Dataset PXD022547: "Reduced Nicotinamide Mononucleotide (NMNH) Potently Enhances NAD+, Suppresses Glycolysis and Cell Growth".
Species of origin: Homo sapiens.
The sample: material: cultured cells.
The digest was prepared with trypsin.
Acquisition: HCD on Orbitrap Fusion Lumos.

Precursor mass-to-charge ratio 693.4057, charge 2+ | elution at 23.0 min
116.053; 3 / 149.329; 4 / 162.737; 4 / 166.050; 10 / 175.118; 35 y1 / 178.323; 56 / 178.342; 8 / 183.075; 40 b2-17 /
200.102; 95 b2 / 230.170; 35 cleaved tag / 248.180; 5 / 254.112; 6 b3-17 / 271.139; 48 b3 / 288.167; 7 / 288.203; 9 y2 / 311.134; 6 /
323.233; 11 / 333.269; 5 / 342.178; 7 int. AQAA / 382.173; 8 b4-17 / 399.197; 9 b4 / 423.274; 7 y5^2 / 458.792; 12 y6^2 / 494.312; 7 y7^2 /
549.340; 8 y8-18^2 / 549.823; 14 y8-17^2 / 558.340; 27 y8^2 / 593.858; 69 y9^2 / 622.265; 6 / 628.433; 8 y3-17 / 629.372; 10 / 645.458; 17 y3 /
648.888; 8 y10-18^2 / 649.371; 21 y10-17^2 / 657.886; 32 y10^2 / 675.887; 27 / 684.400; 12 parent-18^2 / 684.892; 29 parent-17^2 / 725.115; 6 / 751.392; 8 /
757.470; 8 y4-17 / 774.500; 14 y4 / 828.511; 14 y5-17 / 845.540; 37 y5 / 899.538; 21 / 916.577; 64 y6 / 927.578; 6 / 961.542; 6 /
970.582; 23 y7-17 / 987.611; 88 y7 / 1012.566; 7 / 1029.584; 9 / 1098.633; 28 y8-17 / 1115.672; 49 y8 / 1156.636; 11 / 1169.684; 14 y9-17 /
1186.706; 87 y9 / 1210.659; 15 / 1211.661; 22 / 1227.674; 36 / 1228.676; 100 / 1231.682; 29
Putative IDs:
- AQAQAAAEK[+229.1629]LR | 0.99
PTMs: a TMT 6/10/11-plex tag on K9
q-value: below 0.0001
Source protein: Plectin (PLEC, Q15149)
Location: 2266-2276
Species: Homo sapiens
Observed mass: 1384.797 Da